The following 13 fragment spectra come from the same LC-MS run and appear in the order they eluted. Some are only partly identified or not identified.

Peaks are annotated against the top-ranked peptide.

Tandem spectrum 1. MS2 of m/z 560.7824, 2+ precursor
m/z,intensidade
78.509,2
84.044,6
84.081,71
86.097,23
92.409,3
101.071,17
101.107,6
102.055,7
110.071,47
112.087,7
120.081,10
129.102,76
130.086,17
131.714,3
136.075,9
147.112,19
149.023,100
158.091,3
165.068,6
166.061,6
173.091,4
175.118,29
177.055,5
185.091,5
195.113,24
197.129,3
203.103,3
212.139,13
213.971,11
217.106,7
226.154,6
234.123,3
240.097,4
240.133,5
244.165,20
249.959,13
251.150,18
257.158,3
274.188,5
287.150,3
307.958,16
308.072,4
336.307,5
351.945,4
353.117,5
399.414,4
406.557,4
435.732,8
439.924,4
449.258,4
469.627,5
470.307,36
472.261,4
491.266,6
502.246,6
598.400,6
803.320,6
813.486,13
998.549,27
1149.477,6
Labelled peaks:
84.081 → immonium K-NH3
470.307 → y4
175.118 → y1
101.071 → immonium Q
813.486 → y7
112.087 → immonium R-NH3
101.107 → immonium K
598.400 → y5
84.044 → immonium Q-NH3
274.188 → y2
308.072 → b2
158.091 → y1-NH3
257.158 → y2-NH3
Plausible peptides:
#1 M[Oxidation]C[Carbamidomethyl]SQKPVVR | 90%
Explained intensity: 26% | Bond coverage: 5 of 8 | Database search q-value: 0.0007

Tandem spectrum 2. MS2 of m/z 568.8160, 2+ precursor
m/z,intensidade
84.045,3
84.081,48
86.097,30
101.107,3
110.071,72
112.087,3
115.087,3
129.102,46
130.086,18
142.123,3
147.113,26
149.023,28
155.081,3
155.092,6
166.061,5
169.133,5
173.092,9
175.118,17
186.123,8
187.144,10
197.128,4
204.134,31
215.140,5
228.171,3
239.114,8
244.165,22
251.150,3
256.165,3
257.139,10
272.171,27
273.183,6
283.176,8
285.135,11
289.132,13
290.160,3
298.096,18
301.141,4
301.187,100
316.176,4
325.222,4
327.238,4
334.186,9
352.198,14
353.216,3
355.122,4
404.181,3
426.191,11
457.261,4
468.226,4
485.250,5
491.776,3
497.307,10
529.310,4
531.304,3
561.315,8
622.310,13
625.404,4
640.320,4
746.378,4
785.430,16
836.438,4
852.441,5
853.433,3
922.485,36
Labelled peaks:
301.187 → y3
110.071 → immonium H
84.081 → immonium K-NH3
129.102 → y1-H2O
922.485 → y8
204.134 → y2
86.097 → immonium L/I
147.113 → y1
298.096 → internal HC[Carbamidomethyl]
130.086 → y1-NH3
785.430 → y7
352.198 → b3
289.132 → internal C[Carbamidomethyl]K
622.310 → b5-H2O
426.191 → internal HC[Carbamidomethyl]K
497.307 → y5
187.144 → a2
334.186 → b3-H2O
239.114 → internal TH
283.176 → y3-H2O
186.123 → y2-H2O
215.140 → b2
485.250 → internal C[Carbamidomethyl]KPV
640.320 → b5
325.222 → internal KPV
836.438 → b7
197.128 → b2-H2O
625.404 → y6
101.107 → immonium K
155.081 → internal PG
Plausible peptides:
#1 LTHC[Carbamidomethyl]KPVPGK | 99%
Explained intensity: 72% | Bond coverage: 7 of 9 | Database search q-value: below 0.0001 | Protein's organism: Schistosoma mansoni

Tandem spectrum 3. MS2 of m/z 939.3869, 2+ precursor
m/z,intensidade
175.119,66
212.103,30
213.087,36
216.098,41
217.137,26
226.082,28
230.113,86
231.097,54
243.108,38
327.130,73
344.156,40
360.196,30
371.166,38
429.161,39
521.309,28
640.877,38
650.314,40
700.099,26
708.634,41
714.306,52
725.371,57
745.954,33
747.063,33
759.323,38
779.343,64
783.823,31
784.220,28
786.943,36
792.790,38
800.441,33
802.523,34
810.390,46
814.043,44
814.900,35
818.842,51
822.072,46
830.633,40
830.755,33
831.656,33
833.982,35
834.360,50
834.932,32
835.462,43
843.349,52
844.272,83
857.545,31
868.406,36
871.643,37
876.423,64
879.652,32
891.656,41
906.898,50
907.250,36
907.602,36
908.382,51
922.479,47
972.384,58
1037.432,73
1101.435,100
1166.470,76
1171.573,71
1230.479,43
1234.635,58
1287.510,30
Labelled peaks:
1101.435 → b9
230.113 → y2-H2O
1037.432 → b9-CH4SO
972.384 → b8
231.097 → y2-NH3
843.349 → b7
714.306 → b6
1230.479 → b10
344.156 → y3-H2O
759.323 → y7-H2O
1287.510 → b11
217.137 → a2
Plausible peptides:
#1 MIM[Oxidation]HGQEEEEGQTNQT | 80%
#2 M[Oxidation]IMHGQEEEEGQTNQT | 10%
Protein's organism: Schistosoma mansoni

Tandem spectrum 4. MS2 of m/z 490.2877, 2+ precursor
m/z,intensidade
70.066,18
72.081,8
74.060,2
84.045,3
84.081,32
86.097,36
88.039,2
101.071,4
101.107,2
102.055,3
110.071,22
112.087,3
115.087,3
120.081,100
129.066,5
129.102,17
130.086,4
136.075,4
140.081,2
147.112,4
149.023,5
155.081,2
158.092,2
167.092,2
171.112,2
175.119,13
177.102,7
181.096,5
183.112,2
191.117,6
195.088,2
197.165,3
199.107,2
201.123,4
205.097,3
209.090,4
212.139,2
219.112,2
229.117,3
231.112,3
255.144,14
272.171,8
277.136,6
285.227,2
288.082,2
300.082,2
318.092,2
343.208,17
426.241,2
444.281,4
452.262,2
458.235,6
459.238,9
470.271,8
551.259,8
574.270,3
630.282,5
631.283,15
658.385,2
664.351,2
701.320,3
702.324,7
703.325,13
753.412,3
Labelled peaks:
86.097 → immonium L/I
110.071 → immonium H
175.119 → y1
72.081 → immonium V
84.045 → immonium E-H2O
102.055 → immonium E
112.087 → immonium R-NH3
158.092 → y1-NH3
658.385 → y6
Plausible peptides:
#1 LAHALAEVR | 90%
Explained intensity: 19% | Bond coverage: 2 of 8 | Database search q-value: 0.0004

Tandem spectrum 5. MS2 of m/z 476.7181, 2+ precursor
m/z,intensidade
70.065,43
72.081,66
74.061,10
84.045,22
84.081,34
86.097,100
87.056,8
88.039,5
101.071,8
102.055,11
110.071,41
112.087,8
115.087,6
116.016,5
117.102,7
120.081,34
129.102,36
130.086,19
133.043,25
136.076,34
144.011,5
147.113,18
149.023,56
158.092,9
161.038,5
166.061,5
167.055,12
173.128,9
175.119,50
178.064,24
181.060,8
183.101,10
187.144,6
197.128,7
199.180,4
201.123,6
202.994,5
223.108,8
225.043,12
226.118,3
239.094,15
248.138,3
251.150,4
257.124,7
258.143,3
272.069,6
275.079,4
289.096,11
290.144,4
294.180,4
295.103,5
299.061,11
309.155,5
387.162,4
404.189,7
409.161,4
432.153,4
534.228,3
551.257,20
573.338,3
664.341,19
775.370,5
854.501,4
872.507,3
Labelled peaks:
86.097 → immonium L/I
175.119 → y1
120.081 → immonium F
133.043 → a1
84.045 → immonium Q-NH3
551.257 → y4
664.341 → y5
289.096 → b2
158.092 → y1-NH3
101.071 → immonium Q
87.056 → immonium N
112.087 → immonium R-NH3
404.189 → y3
272.069 → b2-NH3
88.039 → immonium D
775.370 → y6-NH3
387.162 → y3-NH3
290.144 → y2
534.228 → y4-NH3
Plausible peptides:
#1 C[Carbamidomethyl]QLFNDR | 99%
Explained intensity: 37% | Bond coverage: 5 of 6 | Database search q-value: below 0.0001 | Protein's organism: Schistosoma mansoni

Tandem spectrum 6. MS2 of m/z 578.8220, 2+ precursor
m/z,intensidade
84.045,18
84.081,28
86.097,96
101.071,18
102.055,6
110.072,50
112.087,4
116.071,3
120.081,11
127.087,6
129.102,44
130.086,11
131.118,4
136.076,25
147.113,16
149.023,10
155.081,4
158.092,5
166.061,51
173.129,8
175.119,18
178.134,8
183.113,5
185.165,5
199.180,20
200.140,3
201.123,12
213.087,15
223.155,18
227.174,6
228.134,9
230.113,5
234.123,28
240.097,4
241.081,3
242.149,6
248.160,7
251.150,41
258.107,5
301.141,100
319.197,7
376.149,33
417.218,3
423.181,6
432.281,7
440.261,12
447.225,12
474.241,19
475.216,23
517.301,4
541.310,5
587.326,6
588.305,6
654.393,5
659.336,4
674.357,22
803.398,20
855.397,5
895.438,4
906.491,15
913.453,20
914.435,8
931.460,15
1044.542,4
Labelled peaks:
86.097 → immonium L/I
110.072 → immonium H
129.102 → y1-H2O
251.150 → b2
376.149 → internal PDY
84.081 → immonium K-NH3
136.076 → immonium Y
475.216 → internal PDYV
223.155 → a2
147.113 → y1
906.491 → y8
130.086 → y1-NH3
432.281 → y4
319.197 → y3
248.160 → y2
588.305 → internal PDYVI
659.336 → internal PDYVIA
Plausible peptides:
#1 IHPDYVIATK | 99%
Explained intensity: 43% | Bond coverage: 5 of 9 | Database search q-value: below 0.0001 | Protein's organism: Schistosoma mansoni
Probable second peptide in the scan: ILQESLGGNAR, 2+, precursor 579.32. Ions: y1 175.119, b2 227.174, y4 417.218, y5 474.241, y6 587.326, y7 674.357, y8 803.398, y9 931.460, y10 1044.542

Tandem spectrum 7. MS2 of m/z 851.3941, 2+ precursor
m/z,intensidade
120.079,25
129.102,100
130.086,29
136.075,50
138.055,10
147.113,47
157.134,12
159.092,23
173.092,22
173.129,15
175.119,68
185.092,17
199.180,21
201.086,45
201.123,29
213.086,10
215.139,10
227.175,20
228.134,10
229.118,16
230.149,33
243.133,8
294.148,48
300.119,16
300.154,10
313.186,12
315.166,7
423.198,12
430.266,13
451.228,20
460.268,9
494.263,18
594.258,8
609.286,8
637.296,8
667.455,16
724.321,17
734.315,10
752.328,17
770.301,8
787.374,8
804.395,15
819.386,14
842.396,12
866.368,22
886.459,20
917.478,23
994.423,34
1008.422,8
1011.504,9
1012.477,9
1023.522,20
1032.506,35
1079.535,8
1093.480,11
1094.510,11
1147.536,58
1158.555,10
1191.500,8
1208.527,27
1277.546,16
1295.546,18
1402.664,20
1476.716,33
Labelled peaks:
129.102 → y1-H2O
294.148 → y2
147.113 → y1
201.086 → b2
994.423 → b9
230.149 → y2-CH4SO
130.086 → y1-NH3
1208.527 → b11
173.092 → a2
866.368 → b8
886.459 → y8-CH4SO
1023.522 → y9-CH4SO
1295.546 → b12
494.263 → y4
752.328 → b7
724.321 → a7
1277.546 → b12-H2O
819.386 → y7-NH3
430.266 → y4-CH4SO
842.396 → p-H2O²⁺
1093.480 → b10
734.315 → b7-H2O
1158.555 → y10
637.296 → y11²⁺
1191.500 → b11-NH3
609.286 → y5
Plausible peptides:
#1 AELDDAHNQVDSIM[Oxidation]K | 99%
Explained intensity: 47% | Bond coverage: 11 of 14 | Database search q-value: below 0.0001

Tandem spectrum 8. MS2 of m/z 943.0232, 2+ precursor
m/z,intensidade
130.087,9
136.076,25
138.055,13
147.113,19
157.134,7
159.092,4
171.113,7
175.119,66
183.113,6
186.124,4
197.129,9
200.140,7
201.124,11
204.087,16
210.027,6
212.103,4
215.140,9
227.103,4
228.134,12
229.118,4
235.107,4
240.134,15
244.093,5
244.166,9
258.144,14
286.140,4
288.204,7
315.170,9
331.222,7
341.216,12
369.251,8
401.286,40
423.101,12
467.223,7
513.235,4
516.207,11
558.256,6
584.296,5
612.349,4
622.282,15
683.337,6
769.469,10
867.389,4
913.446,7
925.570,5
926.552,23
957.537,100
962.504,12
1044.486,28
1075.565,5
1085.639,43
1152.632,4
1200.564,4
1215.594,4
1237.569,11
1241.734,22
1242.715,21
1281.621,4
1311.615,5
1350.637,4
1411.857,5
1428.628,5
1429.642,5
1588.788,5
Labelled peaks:
957.537 → y9
175.119 → y1
1085.639 → y10
1241.734 → y12
228.134 → internal GLG
244.166 → a3
171.113 → b2
683.337 → b8-H2O
286.140 → internal DGL
513.235 → b6-H2O
Plausible peptides:
#1 LGTSDGLGVKPGTIVLSDR | 90%
Explained intensity: 35% | Bond coverage: 5 of 18 | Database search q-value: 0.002

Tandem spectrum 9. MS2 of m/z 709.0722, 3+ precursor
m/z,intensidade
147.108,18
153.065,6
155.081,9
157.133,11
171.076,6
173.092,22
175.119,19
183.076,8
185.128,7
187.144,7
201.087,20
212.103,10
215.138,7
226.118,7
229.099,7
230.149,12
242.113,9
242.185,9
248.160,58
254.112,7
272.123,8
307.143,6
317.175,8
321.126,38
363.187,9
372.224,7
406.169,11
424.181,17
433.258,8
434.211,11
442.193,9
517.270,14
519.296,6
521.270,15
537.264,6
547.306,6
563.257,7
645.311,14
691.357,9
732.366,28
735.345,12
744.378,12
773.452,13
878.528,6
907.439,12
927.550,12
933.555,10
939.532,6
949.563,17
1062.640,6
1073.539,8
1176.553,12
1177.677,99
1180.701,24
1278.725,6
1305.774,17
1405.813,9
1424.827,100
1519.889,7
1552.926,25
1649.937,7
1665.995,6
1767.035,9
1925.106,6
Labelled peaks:
1424.827 → y13
248.160 → y2
1552.926 → y14
1180.701 → y11
173.092 → a2
201.087 → b2
927.550 → y9
230.149 → y2-H2O
442.193 → b5-H2O
363.187 → y3
1767.035 → y16
272.123 → b3
183.076 → b2-H2O
1649.937 → b16
254.112 → b3-H2O
1665.995 → y15
1925.106 → y18
547.306 → y5
939.532 → b18²⁺
Plausible peptides:
#1 EAASTLKPFPRPIGIALDTK | 99%
Explained intensity: 38% | Bond coverage: 12 of 19 | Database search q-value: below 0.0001 | Protein's organism: Schistosoma mansoni

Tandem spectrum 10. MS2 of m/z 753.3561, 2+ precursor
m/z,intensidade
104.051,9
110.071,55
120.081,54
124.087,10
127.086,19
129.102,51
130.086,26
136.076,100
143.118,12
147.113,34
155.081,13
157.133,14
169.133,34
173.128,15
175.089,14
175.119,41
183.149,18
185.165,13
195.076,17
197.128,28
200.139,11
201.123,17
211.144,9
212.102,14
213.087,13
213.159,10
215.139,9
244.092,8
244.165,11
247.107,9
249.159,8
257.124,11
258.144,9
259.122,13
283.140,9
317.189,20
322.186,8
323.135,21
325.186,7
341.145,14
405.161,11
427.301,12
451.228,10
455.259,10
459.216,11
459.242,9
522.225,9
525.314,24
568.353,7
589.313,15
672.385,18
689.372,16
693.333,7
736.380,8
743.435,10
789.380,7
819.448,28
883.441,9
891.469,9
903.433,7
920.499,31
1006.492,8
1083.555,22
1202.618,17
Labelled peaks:
136.076 → immonium Y
120.081 → immonium F
175.119 → y1
920.499 → y8-CH4SO
819.448 → y7-CH4SO
525.314 → y5-CH4SO
1083.555 → y9-CH4SO
672.385 → y6-CH4SO
589.313 → y5
341.145 → b3-H2O
213.087 → b2-H2O
104.051 → immonium M
883.441 → y7
736.380 → y6
Plausible peptides:
#1 ETQYTFFPM[Oxidation]AVR | 90%
Explained intensity: 34% | Bond coverage: 4 of 11 | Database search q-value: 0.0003 | Protein's organism: Schistosoma mansoni

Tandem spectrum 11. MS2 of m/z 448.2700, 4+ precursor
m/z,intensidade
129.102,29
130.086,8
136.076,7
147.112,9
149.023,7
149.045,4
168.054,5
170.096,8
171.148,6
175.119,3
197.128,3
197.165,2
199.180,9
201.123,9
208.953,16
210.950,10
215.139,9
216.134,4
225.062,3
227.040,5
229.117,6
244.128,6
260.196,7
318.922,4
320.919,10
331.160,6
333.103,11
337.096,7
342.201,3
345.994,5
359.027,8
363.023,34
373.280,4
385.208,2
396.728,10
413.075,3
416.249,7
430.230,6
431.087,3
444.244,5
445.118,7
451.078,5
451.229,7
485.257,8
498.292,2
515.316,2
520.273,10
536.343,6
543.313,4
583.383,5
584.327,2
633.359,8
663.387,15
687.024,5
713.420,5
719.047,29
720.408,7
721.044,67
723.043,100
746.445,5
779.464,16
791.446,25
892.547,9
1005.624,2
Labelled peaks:
129.102 → y1-H2O
779.464 → y6
147.112 → y1
892.547 → y7
130.086 → y1-NH3
260.196 → y2
136.076 → immonium Y
536.343 → y4
430.230 → b4
543.313 → b5
373.280 → y3
1005.624 → y8
515.316 → a5
Plausible peptides:
#1 VSKDILELIDKYLIK | 90%
Explained intensity: 17% | Bond coverage: 9 of 14 | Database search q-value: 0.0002 | Protein's organism: Schistosoma mansoni

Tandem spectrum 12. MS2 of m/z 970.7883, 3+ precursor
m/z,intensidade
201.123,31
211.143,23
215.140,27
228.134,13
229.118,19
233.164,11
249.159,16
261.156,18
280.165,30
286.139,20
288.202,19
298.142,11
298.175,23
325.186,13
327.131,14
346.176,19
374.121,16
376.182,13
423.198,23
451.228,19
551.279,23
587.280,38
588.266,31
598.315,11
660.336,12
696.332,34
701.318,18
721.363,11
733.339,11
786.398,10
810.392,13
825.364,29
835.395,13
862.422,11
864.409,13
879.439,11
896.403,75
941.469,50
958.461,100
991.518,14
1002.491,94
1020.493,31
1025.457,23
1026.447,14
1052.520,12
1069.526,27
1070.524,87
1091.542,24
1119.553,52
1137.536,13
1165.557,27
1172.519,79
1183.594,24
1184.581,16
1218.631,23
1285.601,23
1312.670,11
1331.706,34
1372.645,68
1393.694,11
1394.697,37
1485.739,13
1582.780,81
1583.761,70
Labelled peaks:
1002.491 → y9
587.280 → y5
1165.557 → y10
1069.526 → b9
451.228 → y8²⁺
701.318 → y6
376.182 → y3
864.409 → b15-H2O²⁺
Plausible peptides:
#1 YDKIDYTVADFDSIVYTISNPNNDK | 90%
Explained intensity: 14% | Bond coverage: 7 of 24 | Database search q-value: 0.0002 | Protein's organism: Schistosoma mansoni

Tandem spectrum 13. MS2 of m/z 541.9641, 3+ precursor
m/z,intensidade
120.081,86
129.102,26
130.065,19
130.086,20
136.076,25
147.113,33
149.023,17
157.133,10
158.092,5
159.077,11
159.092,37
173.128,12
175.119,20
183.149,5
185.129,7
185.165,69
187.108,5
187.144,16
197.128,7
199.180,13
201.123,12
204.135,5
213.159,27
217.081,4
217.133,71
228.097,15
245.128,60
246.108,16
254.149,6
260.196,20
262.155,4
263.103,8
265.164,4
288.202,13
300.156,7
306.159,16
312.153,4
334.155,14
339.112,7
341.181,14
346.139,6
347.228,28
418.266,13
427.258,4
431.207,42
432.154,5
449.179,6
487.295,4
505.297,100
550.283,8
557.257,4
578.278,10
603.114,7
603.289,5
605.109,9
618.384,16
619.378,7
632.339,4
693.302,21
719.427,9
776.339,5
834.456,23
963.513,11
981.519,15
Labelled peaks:
505.297 → y5
120.081 → immonium F
217.133 → internal PF-CO
185.165 → a2
245.128 → internal PF
431.207 → internal PFW
159.092 → immonium W
147.113 → y1
347.228 → y3
213.159 → b2
129.102 → y1-H2O
834.456 → y8
693.302 → internal PFWFD
260.196 → y2
130.086 → y1-NH3
246.108 → internal SAS
306.159 → internal FW-CO
618.384 → y6
228.097 → internal SAS-H2O
981.519 → y9
334.155 → internal FW
418.266 → y4
201.123 → y4-NH3²⁺
963.513 → y9-H2O
159.077 → internal SA
578.278 → internal PFWF
719.427 → y7
263.103 → internal FD
449.179 → internal WFD
217.081 → internal DT
Plausible peptides:
#1 VLPFWFDTISASIK | 99%
Explained intensity: 74% | Bond coverage: 10 of 13 | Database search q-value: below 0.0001 | Protein's organism: Schistosoma mansoni

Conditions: The biological material was derived from Schistosoma mansoni. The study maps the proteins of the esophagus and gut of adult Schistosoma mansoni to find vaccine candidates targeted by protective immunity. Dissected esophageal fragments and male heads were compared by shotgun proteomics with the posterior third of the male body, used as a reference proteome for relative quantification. Sample details: material: male posterior third (back end); time: adult, 45 days after mouse infection; sex: male. Proteins were digested with trypsin.